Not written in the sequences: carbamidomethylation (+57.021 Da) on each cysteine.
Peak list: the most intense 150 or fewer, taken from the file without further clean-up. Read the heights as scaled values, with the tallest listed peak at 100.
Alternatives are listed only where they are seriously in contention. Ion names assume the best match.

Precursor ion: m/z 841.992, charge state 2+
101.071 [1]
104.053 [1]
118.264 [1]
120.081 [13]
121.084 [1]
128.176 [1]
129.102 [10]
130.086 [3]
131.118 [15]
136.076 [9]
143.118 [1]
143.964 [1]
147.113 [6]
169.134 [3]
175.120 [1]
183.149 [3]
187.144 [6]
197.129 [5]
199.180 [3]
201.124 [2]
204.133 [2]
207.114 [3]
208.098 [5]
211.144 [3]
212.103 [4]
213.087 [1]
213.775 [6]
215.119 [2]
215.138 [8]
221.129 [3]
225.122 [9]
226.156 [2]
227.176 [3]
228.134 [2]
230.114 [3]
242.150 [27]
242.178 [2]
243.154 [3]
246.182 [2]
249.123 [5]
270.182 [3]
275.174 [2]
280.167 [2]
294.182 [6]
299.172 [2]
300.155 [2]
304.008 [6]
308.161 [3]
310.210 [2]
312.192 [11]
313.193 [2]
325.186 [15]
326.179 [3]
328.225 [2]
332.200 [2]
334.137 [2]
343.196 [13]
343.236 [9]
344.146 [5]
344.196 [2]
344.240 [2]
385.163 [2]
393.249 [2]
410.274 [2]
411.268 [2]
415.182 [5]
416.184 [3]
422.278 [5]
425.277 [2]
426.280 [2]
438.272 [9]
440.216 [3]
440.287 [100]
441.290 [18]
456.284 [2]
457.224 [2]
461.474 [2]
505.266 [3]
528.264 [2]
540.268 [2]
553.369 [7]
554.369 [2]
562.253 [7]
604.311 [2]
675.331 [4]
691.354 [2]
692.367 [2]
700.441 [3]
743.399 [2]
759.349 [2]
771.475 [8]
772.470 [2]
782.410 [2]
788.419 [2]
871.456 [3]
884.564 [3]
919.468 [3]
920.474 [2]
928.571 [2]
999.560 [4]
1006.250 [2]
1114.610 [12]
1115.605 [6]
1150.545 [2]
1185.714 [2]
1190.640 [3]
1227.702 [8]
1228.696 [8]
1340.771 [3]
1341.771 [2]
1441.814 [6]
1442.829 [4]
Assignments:
| m/z | ion |
|---|---|
| 147.113 | y1 |
| 246.182 | y2 |
| 343.236 | y3 |
| 440.287 | y4 |
| 553.369 | y5 |
| 700.441 | y6 |
| 771.475 | y7 |
| 884.564 | y8 |
| 1114.610 | y10 |
| 1227.702 | y11 |
| 1441.814 | y13 |
| 242.150 | b2 |
| 343.196 | b3 |
| 456.284 | b4 |
| 1340.771 | b12 |
| 129.102 | y1-H2O |
| 130.086 | y1-NH3 |
| 422.278 | y4-H2O |
| 225.122 | b2-NH3 |
| 325.186 | b3-H2O |
| 438.272 | b4-H2O |
| 169.134 | int. PV-CO |
| 183.149 | int. LP-CO |
| 187.144 | int. TL-CO |
| 197.129 | int. PV |
| 199.180 | int. LI-CO |
| 211.144 | int. LP |
| 212.103 | int. QT-H2O |
| 215.138 | int. TL |
| 227.176 | int. LI |
| 230.114 | int. QT |
| 294.182 | int. PPV |
| 300.155 | int. DIA |
| 310.210 | int. TLI-H2O |
| 328.225 | int. TLI |
| 332.200 | int. IAF |
| 344.146 | int. IDD |
| 415.182 | int. DDIA |
| 101.071 | imm Q |
| 120.081 | imm F |
| 121.084 | imm F M+1 |
| 243.154 | b2 M+1 |
| 344.196 | b3 M+1 |
| 344.240 | y3 M+1 |
| 416.184 | int. DDIA M+1 |
| 441.290 | y4 M+1 |
| 554.369 | y5 M+1 |
| 1115.605 | y10 M+1 |
| 1228.696 | y11 M+1 |
| 1341.771 | b12 M+1 |
| 1442.829 | y13 M+1 |
Best hit: LQTLIDDIAFLPPVK, near certain
Mods: none; Monoisotopic mass: 1681.9655 Da; Backbone bonds with an ion: 12 of 14; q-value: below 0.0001; Measured neutral mass: 1681.969 Da; Order not shown by the fragments: L1-Q2

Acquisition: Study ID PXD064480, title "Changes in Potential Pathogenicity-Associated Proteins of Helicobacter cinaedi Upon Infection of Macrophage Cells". Source species: Helicobacter cinaedi CCUG 18818 = ATCC BAA-847. Conditions of this sample: strain: ATCC BAA-847. Cleaved with trypsin. Instrument | Q Exactive HF.